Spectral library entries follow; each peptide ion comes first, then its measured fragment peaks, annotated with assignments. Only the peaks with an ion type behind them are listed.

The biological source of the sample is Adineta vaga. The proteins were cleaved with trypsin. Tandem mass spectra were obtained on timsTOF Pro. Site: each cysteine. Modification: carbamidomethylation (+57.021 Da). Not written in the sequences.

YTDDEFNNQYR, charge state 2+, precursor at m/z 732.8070
• [237.125, 30%] "a2"
• [265.121, 15%] "b2"
• [332.111, 10%] "internal TDD"
• [338.186, 17%] "y2"
• [362.138, 14%] "b3-H2O"
• [466.242, 26%] "y3"
• [495.172, 15%] "b4"
• [563.260, 10%] "y4-NH3"
• [580.285, 44%] "y4"
• [591.747, 9%] "y9-H2O 2+"
• [606.202, 12%] "b5-H2O"
• [624.221, 12%] "b5"
• [651.281, 11%] "y10 2+"
• [694.326, 100%] "y5"
• [723.802, 20%] "prec-H2O 2+"
• [724.305, 22%] "prec-NH3 2+"
• [743.285, 11%] "a6"
• [771.282, 18%] "b6"
• [824.367, 15%] "y6-NH3"
• [841.398, 93%] "y6"
• [952.427, 16%] "y7-H2O"
• [970.436, 40%] "y7"
• [1085.467, 42%] "y8"
• [1200.495, 75%] "y9"
• [1301.542, 13%] "y10"
Probability correct: 99%

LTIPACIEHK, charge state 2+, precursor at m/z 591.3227
• [284.174, 4%] "y2"
• [329.127, 7%] "internal PAC"
• [427.714, 21%] "y7 2+"
• [484.251, 5%] "y8 2+"
• [571.257, 14%] "internal PACIE"
• [686.325, 7%] "y5"
• [708.312, 4%] "internal PACIEH"
• [739.351, 4%] "y6-H2O"
• [757.362, 17%] "y6"
• [836.408, 6%] "y7-H2O"
• [854.422, 100%] "y7"
• [967.504, 13%] "y8"
Probability correct: 99%

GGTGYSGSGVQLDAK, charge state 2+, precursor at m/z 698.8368
• [418.173, 24%] "b5-H2O"
• [446.263, 17%] "y4"
• [505.203, 18%] "b6-H2O"
• [523.211, 16%] "b6"
• [574.320, 47%] "y5"
• [580.240, 20%] "b7"
• [673.383, 11%] "y6"
• [689.827, 22%] "prec-H2O 2+"
• [690.332, 27%] "prec-NH3 2+"
• [730.407, 28%] "y7"
• [874.462, 89%] "y9"
• [961.496, 100%] "y10"
• [1124.567, 20%] "y11"
Probability correct: 99%